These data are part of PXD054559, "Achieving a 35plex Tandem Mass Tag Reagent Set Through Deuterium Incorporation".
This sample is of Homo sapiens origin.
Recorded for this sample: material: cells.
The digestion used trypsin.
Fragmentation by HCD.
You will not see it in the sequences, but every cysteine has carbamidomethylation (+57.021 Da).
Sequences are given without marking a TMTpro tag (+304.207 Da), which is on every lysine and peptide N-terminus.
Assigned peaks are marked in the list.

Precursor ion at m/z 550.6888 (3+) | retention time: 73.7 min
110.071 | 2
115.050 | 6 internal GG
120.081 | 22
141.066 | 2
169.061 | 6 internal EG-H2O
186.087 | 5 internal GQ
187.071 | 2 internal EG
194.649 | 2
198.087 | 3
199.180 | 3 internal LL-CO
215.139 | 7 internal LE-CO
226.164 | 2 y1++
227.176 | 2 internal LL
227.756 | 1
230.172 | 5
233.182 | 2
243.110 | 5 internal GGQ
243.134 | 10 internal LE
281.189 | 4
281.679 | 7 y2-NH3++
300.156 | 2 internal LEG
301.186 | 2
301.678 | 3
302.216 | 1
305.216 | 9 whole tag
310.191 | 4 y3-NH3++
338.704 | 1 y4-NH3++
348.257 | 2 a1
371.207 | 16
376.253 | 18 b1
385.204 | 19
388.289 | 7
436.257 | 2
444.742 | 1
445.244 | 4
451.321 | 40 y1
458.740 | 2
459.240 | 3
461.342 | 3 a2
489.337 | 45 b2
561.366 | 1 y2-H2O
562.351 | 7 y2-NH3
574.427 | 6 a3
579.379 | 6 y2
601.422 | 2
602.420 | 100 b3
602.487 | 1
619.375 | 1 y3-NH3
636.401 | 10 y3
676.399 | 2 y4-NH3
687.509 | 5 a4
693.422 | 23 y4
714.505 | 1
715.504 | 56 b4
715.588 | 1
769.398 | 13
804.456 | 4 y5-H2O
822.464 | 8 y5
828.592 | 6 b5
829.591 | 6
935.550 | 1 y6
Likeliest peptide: ALLILEGGQK (confidence 99%)
Intensity explained: 76%
Backbone bonds with an ion: 9 of 9
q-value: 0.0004
Source protein: Glycosaminoglycan xylosylkinase (FAM20B, O75063)
Position in protein: 110-119
Neutral mass: 1649.045 Da